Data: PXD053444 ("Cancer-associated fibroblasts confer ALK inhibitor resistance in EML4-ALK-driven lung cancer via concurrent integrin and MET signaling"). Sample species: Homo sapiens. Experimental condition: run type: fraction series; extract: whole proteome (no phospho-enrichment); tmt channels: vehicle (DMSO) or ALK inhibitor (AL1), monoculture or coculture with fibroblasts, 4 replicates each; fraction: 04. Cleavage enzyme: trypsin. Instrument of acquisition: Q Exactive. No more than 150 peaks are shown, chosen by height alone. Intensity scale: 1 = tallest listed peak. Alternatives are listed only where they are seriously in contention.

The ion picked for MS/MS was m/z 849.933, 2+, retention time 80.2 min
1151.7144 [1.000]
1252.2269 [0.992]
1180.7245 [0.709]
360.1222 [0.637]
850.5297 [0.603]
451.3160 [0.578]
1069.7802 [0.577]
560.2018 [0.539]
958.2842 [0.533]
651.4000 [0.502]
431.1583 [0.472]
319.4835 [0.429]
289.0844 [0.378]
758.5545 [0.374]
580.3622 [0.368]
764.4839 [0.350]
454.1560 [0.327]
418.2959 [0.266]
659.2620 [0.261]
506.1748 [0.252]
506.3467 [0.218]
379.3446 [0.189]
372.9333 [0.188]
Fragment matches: 451.3160 [y1], 580.3622 [y2], 651.4000 [y3], 764.4839 [y4], 289.0844 [b2], 360.1222 [b3], 431.1583 [b4], 560.2018 [b5]
Rank 1: (ac)-MDAAEVEFLAEK(tmtpro)
Conf.: very strong
Modified residues: acetylation on the N-terminus and a TMTpro tag on K12
Formula: C69[13C]7H120N14[15N]2O25S
From protein: DNA replication complex GINS protein PSF2 (GINS2, Q9Y248)
Residues: 1-12
Neutral mass: 1697.851 Da